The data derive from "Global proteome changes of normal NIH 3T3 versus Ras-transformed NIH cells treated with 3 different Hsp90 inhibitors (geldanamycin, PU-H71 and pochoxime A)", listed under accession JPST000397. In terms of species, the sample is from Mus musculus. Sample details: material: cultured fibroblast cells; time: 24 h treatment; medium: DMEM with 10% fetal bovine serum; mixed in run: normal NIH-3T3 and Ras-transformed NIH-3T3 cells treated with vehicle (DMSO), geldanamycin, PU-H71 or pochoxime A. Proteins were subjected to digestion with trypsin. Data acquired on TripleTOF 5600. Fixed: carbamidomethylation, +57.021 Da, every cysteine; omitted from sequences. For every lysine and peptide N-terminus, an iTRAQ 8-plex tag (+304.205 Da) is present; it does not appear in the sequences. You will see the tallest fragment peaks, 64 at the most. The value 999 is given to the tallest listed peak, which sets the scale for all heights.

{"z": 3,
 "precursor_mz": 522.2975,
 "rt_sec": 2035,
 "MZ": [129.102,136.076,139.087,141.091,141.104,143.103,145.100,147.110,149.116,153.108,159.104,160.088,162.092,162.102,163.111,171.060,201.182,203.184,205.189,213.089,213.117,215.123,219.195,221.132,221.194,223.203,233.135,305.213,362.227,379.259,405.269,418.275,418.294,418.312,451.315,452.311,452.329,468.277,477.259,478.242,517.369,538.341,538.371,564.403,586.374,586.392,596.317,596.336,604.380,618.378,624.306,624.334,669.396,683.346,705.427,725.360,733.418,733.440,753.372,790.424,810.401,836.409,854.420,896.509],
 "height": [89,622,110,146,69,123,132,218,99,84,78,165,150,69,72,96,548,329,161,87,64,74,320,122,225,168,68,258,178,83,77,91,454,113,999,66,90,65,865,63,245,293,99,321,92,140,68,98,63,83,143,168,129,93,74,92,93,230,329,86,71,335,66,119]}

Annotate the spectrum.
[(451.32, "y1 +K"), (564.40, "y2 +I"), (362.23, "b1 +G"), (477.26, "b2 +D"), (624.33, "b3 +F"), (753.37, "b4 +E"), (854.42, "b5 +T"), (836.41, "b5-18"), (596.34, "a3"), (305.21, "whole tag")]

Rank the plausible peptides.
GDFETFIK
Estimated confidence: 99%
Alternative assignments: none close

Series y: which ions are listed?
y1 and y2.

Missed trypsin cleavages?
It has none.

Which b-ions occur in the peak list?
b1, b2, b3, b4 and b5.